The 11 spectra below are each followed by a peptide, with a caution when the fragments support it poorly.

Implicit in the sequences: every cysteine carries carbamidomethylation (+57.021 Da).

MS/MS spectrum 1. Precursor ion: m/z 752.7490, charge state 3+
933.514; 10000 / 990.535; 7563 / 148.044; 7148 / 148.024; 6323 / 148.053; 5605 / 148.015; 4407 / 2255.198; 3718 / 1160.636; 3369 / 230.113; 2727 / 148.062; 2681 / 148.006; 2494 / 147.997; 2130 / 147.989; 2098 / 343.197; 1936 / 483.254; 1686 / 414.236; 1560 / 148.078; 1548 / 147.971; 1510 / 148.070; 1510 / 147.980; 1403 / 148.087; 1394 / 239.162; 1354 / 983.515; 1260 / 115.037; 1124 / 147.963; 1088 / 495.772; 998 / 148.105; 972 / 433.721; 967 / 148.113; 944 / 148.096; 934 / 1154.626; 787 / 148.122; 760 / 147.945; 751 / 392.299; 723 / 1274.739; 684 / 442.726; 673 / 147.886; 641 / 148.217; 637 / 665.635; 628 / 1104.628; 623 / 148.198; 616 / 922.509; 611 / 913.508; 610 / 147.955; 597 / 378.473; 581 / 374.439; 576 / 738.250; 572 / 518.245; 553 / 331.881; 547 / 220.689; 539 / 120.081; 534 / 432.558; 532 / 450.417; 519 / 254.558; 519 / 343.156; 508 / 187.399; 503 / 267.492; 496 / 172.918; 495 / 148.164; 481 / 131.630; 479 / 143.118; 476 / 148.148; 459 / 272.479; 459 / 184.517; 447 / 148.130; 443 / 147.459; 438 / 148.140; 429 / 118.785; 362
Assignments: 933.51 y9 | 990.54 y10 +G | 495.77 y10^2 | 1160.64 y12 +GI | 230.11 b2 +TQ | 343.20 b3 +I | 414.24 b4 +A | 983.52 b10
Sequence: TQIAPGSQTVLGIGPGPADLIDK(+8) (90%)
Formula: C93[13C]6H166N24[15N]2O33; Bonds covered: 7 of 22; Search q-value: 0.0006

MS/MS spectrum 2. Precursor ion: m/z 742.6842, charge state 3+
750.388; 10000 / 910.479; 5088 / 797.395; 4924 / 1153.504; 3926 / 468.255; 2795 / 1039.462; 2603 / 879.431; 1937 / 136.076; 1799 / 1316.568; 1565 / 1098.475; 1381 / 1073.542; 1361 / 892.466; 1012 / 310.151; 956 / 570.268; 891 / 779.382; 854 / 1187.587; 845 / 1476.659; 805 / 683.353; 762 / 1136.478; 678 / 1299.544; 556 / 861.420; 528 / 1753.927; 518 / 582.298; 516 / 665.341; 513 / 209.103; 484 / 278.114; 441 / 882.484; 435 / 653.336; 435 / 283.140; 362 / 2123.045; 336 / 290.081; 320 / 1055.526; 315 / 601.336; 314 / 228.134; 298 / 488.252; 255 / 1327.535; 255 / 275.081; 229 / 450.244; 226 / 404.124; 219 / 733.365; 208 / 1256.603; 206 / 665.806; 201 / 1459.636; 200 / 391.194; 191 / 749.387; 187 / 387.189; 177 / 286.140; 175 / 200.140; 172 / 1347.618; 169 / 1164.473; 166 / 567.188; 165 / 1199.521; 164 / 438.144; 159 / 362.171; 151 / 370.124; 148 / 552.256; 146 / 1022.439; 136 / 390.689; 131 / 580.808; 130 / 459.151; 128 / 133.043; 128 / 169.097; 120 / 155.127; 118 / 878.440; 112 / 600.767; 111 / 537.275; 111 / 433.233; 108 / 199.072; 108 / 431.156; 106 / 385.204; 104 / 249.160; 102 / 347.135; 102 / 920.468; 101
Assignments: 155.13 y1 +K(+8) | 468.26 y4 +PSE | 582.30 y5 +N | 653.34 y6 +A | 750.39 y7 +P | 879.43 y8 +E | 1039.46 y9 +C | 1153.50 y10 +N | 1316.57 y11 +Y | 209.10 b2 +AH | 310.15 b3 +T | 570.27 b5 +PY | 683.35 b6 +I | 797.40 b7 +N | 910.48 b8 +I | 1073.54 b9 +Y | 537.28 b9^2 | 1187.59 b10 +N | 1347.62 b11 +C | 1476.66 b12 +E | 450.24 y4-H2O | 283.14 y5-NH3^2 | 733.37 y7-NH3 | 861.42 y8-H2O | 1022.44 y9-NH3 | 1136.48 y10-NH3 | 1299.54 y11-NH3 | 552.26 b5-H2O | 665.34 b6-H2O | 779.38 b7-H2O | 390.69 b7-NH3^2 | 892.47 b8-H2O | 1055.53 b9-H2O | 1459.64 b12-NH3 | 882.48 a8 | 169.10 internal-PA | 200.14 internal-IN-CO | 228.13 internal-IN | 275.08 internal-NC | 278.11 internal-YN | 290.08 internal-CE | 362.17 internal-TPY | 404.12 internal-NCE | 438.14 internal-YNC | 488.25 internal-PYIN | 567.19 internal-YNCE | 601.34 internal-PYINI | 133.04 imm(C(cam)) | 136.08 imm(Y)
Sequence: AHTPYINIYNCEPANPSEK(+8) (98%)
Formula: C91[13C]6H144N24[15N]2O32S; Bonds covered: 14 of 18; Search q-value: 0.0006

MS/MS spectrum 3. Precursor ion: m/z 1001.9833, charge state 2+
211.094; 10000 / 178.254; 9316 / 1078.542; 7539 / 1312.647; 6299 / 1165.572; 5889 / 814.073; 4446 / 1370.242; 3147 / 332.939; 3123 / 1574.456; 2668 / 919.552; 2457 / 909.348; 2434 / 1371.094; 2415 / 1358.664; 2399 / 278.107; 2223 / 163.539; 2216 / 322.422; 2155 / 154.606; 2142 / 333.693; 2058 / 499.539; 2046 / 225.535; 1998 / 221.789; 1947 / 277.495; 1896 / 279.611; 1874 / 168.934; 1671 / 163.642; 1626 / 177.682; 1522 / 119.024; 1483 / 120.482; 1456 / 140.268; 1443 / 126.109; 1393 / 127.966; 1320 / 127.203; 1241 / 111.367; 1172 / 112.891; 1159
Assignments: 1078.54 y10 | 1165.57 y11 +S | 1312.65 y12 +F
Sequence: SASSASSLFSPSSTLFSSSR(+10) (60%)

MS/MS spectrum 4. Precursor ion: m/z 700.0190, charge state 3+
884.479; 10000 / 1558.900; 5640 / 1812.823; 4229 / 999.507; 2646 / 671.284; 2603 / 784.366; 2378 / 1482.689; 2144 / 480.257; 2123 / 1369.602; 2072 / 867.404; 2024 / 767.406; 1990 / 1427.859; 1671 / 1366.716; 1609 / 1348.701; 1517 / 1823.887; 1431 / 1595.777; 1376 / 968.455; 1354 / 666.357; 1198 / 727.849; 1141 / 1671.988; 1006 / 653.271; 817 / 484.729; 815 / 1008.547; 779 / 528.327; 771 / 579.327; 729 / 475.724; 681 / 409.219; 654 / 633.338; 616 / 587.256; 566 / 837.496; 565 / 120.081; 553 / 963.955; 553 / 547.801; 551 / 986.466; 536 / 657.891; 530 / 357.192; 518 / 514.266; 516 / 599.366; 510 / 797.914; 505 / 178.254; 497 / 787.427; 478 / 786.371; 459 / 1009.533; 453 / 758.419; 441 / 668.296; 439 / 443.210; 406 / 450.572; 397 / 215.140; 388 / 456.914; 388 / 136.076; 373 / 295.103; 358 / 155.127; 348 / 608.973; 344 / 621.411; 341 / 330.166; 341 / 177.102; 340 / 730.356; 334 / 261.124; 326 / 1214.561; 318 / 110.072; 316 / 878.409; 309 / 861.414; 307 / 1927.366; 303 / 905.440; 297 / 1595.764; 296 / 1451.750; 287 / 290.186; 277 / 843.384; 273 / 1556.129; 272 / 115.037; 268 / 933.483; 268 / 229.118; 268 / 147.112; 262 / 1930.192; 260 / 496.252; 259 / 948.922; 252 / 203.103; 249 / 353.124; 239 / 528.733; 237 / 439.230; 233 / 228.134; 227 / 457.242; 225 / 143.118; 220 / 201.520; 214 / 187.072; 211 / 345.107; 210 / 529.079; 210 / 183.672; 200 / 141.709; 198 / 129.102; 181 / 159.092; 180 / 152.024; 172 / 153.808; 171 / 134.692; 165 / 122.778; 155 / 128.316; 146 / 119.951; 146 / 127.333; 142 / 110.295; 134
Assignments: 155.13 y1 +K(+8) | 528.33 y4 +PYI | 599.37 y5 +A | 787.43 y7 +GM | 884.48 y8 +P | 999.51 y9 +D | 671.28 b6 | 784.37 b7 +I | 443.21 b8^2 +T | 986.47 b9 +T | 357.19 y6-NH3^2 | 653.27 b6-H2O | 867.40 b8-H2O | 968.46 b9-H2O | 484.73 b9-H2O^2 | 1812.82 b17-H2O | 203.10 internal-TT | 215.14 internal-IT | 229.12 internal-VE | 261.12 internal-PY | 330.17 internal-TLD | 110.07 imm(H) | 136.08 imm(Y)
Sequence: HSVESMITTLDPGMAPYIK(+8) (99%)
Formula: C86[13C]6H148N20[15N]2O29S2; Bonds covered: 10 of 18; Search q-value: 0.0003

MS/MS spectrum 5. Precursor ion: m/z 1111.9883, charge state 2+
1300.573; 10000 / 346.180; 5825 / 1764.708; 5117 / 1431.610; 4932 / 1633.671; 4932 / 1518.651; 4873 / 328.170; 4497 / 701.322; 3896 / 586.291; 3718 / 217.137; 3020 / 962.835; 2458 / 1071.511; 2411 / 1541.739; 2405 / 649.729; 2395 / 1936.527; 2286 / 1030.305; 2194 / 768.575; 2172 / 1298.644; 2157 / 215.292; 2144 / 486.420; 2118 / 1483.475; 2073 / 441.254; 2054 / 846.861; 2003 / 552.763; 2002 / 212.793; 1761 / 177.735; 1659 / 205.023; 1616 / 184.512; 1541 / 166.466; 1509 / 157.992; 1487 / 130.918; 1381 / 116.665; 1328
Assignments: 586.29 y6 | 701.32 y7 +D | 1071.51 y10 +QEL | 1300.57 y12 +ND | 1431.61 y13 +M | 1518.65 y14 +S | 1633.67 y15 +D | 1764.71 y16 +M | 346.18 b3 +LMT | 328.17 b3-H2O | 441.25 b4-H2O | 217.14 a2
Sequence: LMTIMDSMNDQELDSTDGAK(+8) (90%)
Formula: C82[13C]6H147N21[15N]2O37S3; Bonds covered: 9 of 19; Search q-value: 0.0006

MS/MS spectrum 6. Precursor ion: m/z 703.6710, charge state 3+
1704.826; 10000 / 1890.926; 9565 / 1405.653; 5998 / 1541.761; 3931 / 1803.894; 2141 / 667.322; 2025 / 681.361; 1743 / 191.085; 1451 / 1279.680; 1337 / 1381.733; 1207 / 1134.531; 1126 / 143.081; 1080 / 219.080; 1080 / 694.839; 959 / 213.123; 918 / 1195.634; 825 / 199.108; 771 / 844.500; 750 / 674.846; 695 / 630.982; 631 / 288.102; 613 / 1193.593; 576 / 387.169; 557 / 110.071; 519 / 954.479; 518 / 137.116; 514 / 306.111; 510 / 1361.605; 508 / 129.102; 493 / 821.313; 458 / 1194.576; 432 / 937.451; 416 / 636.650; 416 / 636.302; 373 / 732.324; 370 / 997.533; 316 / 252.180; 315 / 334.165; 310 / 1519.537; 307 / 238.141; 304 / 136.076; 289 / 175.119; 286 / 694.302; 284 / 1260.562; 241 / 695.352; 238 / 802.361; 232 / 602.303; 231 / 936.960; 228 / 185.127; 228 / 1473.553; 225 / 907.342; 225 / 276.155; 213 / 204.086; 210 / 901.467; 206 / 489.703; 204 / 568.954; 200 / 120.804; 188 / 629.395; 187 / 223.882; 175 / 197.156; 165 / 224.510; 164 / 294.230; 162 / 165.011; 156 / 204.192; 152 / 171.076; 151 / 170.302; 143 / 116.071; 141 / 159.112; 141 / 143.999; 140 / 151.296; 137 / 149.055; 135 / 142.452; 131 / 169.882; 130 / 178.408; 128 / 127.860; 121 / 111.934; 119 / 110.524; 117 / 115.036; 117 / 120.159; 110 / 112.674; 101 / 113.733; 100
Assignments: 1381.73 y13 | 1541.76 y14 +C | 1704.83 y15 +Y | 1803.89 y16 +V | 1890.93 y17 +S | 630.98 y17^3 | 219.08 b2 +SM | 306.11 b3 +S | 137.12 y1-H2O | 936.96 y17-H2O^2 | 937.45 y17-NH3^2 | 288.10 b3-H2O | 387.17 b4-H2O | 191.09 a2 | 199.11 internal-TP | 110.07 imm(H) | 136.08 imm(Y)
Sequence: SMSVYCTPTR(+10)PHPTGQGSK(+8) (40%)

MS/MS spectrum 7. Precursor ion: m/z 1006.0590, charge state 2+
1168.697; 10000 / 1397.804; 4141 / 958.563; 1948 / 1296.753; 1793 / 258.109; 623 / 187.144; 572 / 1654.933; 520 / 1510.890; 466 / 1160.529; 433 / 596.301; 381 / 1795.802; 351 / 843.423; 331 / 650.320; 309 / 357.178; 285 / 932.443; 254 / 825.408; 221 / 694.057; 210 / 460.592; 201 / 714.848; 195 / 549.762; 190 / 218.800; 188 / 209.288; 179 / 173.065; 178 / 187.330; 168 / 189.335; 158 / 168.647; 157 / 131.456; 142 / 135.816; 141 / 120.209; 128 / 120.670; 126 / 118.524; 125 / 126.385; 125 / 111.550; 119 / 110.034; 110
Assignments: 958.56 y8 | 1168.70 y10 +PL | 1296.75 y11 +Q | 1397.80 y12 +T | 1510.89 y13 +I | 1654.93 y15 +GS | 258.11 b3 +GEA | 357.18 b4 +V | 843.42 b9 | 596.30 b7-H2O | 825.41 b9-H2O
Sequence: GEAVGSITQPLPSSYLIIR(+10) (90%)
Formula: C84[13C]6H149N19[15N]4O28; Bonds covered: 7 of 18; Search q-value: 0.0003

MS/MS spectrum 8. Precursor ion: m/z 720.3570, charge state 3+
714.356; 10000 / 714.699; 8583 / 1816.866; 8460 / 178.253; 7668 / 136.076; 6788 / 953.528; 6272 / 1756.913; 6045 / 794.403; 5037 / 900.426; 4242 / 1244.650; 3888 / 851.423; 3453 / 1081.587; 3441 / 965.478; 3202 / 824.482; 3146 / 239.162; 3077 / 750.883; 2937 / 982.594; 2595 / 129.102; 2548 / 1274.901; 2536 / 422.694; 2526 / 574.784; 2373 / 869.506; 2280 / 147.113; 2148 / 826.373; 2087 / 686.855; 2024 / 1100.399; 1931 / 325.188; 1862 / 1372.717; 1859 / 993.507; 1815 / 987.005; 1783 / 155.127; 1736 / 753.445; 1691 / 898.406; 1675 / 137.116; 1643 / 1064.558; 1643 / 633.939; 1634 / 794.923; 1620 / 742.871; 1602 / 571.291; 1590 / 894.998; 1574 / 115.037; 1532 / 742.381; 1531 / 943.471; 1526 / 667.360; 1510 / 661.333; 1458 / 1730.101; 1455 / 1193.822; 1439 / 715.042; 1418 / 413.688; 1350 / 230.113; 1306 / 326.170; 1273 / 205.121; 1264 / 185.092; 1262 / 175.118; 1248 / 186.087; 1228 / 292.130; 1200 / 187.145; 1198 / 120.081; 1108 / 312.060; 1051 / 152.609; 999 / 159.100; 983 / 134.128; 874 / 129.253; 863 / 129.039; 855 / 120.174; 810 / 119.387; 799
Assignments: 155.13 y1 +K(+8) | 753.45 y6 | 824.48 y7 +A | 953.53 y8 +E | 1081.59 y9 +Q | 1244.65 y10 +Y | 1372.72 y12 +GA | 686.86 y12^2 | 750.88 y13^2 +Q | 794.40 y14^2 +S | 851.42 y15^2 +N | 1816.87 y16 +D | 965.48 y17^2 +I | 230.11 b2 +QT | 137.12 y1-H2O | 1064.56 y9-NH3 | 742.38 y13-NH3^2 | 900.43 y16-NH3^2 | 325.19 b3-H2O | 326.17 b3-NH3 | 826.37 b8-H2O | 714.36 precursor-H2O^3 | 186.09 internal-QG | 292.13 internal-YQ | 120.08 imm(F) | 136.08 imm(Y)
Sequence: QTIDNSQGAYQEAFDISK(+8)K(+8) (99%)
Formula: C80[13C]12H143N21[15N]4O34; Bonds covered: 12 of 18; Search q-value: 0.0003

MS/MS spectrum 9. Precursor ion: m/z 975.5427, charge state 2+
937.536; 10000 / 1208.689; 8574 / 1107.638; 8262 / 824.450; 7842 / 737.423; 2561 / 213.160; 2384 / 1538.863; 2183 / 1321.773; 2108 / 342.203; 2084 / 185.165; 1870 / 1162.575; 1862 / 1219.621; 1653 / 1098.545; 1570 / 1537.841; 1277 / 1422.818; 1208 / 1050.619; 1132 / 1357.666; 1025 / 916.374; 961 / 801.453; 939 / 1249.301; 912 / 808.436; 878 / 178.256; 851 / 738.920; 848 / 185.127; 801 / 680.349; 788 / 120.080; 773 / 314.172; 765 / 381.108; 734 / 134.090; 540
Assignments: 185.13 y1 +R(+10) | 737.42 y6 | 824.45 y7 +S | 937.54 y8 +L | 1050.62 y9 +I | 1107.64 y10 +G | 1208.69 y11 +T | 1321.77 y12 +L | 1422.82 y13 +T | 314.17 b3 +EAL | 1537.84 b15 | 185.17 internal-LV-CO | 213.16 internal-LV
Sequence: EALVDTLTGILSPVQEVR(+10) (99%)
Formula: C79[13C]6H146N18[15N]4O29; Bonds covered: 11 of 17; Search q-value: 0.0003

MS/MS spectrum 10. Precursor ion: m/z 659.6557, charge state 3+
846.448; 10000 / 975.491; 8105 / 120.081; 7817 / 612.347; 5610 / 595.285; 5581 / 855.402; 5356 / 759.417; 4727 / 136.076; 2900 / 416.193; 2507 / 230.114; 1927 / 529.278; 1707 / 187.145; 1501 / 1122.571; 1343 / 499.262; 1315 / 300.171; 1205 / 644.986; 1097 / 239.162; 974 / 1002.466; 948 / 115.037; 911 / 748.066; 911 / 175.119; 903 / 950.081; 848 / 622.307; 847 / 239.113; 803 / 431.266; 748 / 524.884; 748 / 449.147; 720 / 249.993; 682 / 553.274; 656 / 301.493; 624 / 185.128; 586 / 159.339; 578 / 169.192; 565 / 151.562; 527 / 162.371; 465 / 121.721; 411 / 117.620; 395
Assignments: 175.12 y1 +R | 499.26 y4 +N(-nh3)NL | 612.35 y5 +I | 759.42 y6 +F | 846.45 y7 +S | 975.49 y8 +E | 239.11 b2 +TH | 595.29 b5 +NLE | 855.40 b7 +PY | 1002.47 b8 +F | 553.27 y9-NH3^2 | 120.08 imm(F) | 136.08 imm(Y)
Sequence: THNLEPYFESFIN(-nh3)NLR (35%) / THNLEPYFESFINN(-nh3)LR (35%)
Same sequence; the site is what is uncertain.

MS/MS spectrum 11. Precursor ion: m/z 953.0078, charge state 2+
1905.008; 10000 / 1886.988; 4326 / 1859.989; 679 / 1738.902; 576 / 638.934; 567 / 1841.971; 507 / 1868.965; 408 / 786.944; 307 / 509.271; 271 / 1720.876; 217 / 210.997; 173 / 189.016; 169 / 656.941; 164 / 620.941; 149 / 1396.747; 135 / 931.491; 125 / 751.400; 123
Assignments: 1396.75 y11 | 1738.90 y14 +NLD | 509.27 b4 | 751.40 b6 +IE | 1720.88 b14 | 1905.01 precursor
Sequence: R(+10)NLDIER(+10)PTYTNLNR(+10) (90%)
Formula: C61[13C]18H131N15[15N]12O26; Bonds covered: 4 of 14; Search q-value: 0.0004

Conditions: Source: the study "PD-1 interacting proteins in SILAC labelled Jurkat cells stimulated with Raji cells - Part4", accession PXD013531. Species: Homo sapiens. For digestion, trypsin was used. These spectra were measured on Orbitrap Fusion Lumos. Peaks come from MaxQuant's processed lists, in which most multiply charged fragments are given as 1+.